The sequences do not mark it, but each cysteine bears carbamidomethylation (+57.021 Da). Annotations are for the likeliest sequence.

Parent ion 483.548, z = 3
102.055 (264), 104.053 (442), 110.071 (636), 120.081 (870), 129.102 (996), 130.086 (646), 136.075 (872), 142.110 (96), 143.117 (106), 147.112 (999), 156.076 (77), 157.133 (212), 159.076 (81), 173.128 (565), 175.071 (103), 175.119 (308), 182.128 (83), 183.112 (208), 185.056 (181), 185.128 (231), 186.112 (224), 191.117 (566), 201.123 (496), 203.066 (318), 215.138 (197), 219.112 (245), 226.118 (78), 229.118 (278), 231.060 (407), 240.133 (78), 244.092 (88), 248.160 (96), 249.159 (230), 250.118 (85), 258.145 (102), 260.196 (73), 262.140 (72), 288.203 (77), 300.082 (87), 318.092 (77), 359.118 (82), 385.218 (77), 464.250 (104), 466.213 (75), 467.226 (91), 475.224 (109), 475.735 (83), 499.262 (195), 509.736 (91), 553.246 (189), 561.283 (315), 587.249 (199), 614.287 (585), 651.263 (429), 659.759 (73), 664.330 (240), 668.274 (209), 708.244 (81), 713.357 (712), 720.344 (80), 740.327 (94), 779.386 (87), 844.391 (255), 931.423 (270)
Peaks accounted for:
147.112 y1
248.160 y2
385.218 y3
499.262 y4
614.287 y5
713.357 y6
844.391 y7
931.423 y8
466.213 y8 2+
509.736 y9 2+
553.246 y10 2+
668.274 y12 2+
229.118 b2
129.102 y1-H2O
130.086 y1-NH3
659.759 y12-NH3 2+
201.123 a2
300.082 int DDS-H2O
318.092 int DDS
104.053 immonium M
110.071 immonium H
Proposed sequence: IDDSSSMVDNHTK, 99%
PTMs: none
Chemical formula: C57H93N17O25S
Calculated monoisotopic mass: 1447.6249 Da
Intensity explained: 45%
Protein match: Midasin (MDN1, Q9NU22)
Location: 5389-5401
Protein's organism: Homo sapiens
Order not shown by the fragments: none

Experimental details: Sample organism: Homo sapiens. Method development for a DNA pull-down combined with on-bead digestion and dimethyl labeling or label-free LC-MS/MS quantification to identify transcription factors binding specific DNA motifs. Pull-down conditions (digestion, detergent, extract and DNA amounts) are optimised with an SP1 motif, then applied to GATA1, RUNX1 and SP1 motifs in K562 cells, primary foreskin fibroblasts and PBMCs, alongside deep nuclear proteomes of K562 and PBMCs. Fragmentation technique: HCD.